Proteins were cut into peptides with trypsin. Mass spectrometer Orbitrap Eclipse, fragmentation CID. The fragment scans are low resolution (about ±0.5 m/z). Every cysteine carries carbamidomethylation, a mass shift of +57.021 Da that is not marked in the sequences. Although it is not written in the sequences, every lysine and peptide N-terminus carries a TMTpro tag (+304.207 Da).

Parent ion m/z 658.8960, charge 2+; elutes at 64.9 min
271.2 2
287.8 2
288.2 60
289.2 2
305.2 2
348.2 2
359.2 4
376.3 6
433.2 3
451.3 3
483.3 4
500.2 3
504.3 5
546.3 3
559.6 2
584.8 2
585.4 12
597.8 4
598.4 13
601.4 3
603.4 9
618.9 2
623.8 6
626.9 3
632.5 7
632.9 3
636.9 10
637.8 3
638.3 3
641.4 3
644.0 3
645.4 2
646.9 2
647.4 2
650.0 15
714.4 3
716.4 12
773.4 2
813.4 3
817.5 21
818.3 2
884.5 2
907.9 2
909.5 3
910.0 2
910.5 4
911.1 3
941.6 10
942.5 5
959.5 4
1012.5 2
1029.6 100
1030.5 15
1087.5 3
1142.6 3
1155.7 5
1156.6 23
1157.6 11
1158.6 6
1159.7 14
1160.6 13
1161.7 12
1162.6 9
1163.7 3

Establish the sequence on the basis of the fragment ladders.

The neutral mass is 1315.777 Da for the 2+ precursor at m/z 658.8960.

The y ions, taken from the C-terminus, build up from water plus a proton (19.018):
y2 288.2: +269.2 = a gap that may be L/I + R (this step gives no order)
y4 500.2: +212.0 = a gap that may be D + P, or L/I + V (this step gives no order)
y5 601.4: +101.2 = T
y6 714.4: +113.0 = L/I
y7 813.4: +99.0 = V
y8 884.5: +71.1 = A
y9 941.6: +57.1 = G
What is left from the last y ion to MH+: 375.2 = A with the terminal +304.21

b ladder as read from the N-terminus, with a proton (1.007) as the base:
b1 376.3: +375.3 = A with the terminal +304.21
b2 433.2: +56.9 = G
b3 504.3: +71.1 = A
b4 603.4: +99.1 = V
b5 716.4: +113.0 = L/I
b6 817.5: +101.1 = T
b8 1029.6: +212.1 = a gap that may be D + P, or L/I + V (this step gives no order)
b9 1142.6: +113.0 = L/I
From the last b ion to the whole peptide (MH+ - H2O): 156.2 = R

Result: AGAVLT[212.1]LR, incomplete where a mass is shown. Each L may be isoleucine.

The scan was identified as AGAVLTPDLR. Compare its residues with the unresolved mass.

Gap 212.1 -> PD (212.080)
Calculated mass 1315.778 Da; observed 1315.777 Da.

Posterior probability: 0.99
Fragment matches:
mz,ion
1029.6,b8
288.2,y2
817.5,b6
1030.5,b8 M+1
650.0,precursor-H2O 2+
585.4,b4-H2O
716.4,b5
941.6,y9
603.4,b4
376.3,b1
942.5,y9 M+1
504.3,b3
483.3,y4-NH3
500.2,y4
1142.6,b9
813.4,y7
601.4,y5
433.2,b2
714.4,y6
348.2,a1
271.2,y2-NH3
884.5,y8
818.3,b6 M+1